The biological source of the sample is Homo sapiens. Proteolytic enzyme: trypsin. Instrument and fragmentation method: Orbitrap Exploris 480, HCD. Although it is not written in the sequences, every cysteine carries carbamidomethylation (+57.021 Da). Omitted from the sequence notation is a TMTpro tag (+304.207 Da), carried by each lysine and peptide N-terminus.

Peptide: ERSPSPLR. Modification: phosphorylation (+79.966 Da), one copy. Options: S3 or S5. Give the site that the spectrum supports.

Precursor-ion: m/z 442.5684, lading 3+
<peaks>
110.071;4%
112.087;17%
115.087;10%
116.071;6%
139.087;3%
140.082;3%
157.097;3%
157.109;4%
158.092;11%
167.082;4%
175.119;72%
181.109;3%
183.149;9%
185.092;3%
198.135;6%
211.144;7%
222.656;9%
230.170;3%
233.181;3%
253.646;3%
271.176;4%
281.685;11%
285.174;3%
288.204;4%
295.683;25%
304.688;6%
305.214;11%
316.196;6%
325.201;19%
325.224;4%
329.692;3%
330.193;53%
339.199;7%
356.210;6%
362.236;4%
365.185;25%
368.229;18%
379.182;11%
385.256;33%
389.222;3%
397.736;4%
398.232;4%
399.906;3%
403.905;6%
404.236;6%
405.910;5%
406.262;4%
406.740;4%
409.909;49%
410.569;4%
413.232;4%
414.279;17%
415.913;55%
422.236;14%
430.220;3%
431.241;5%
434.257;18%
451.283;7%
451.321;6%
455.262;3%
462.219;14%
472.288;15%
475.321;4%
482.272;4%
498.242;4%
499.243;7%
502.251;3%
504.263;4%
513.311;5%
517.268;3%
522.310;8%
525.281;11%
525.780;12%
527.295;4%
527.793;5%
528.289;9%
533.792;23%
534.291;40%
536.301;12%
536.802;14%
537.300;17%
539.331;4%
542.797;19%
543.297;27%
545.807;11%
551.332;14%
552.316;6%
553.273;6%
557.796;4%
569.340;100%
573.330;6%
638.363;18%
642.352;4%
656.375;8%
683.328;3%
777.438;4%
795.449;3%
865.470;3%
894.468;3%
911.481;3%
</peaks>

Modified at S3: ERS(+79.97)PSPLR. S3 fits b3²⁺ at 379.182, y4 at 472.288 and y5 at 569.340; the alternative, S5, fails to.

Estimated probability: 99%
Matched peaks: y1 (175.119) | y2 (288.204) | y3 (385.256) | y4 (472.288) | y5 (569.340) | y5²⁺ (285.174) | b1 (434.257) | b2²⁺ (295.683) | b3²⁺ (379.182) | y1-H2O (157.109) | y1-NH3 (158.092) | y2-NH3 (271.176) | y3-NH3 (368.229) | y4-NH3 (455.262) | y5-H2O (551.332) | y5-NH3 (552.316) | y6-H3PO4 (638.363) | y7-H3PO4²⁺ (397.736) | b2-NH3 (573.330) | b3-H3PO4²⁺ (330.193) | b5-H3PO4²⁺ (422.236) | b5-H2O²⁺ (462.219) | a1 (406.262) | precursor-H3PO4³⁺ (409.909) | int PS-CO (157.097) | int PS-H2O (167.082) | int PL-CO (183.149) | int PS (185.092) | int PL (211.144) | imm R-NH3 (112.087) | cleaved tag (305.214)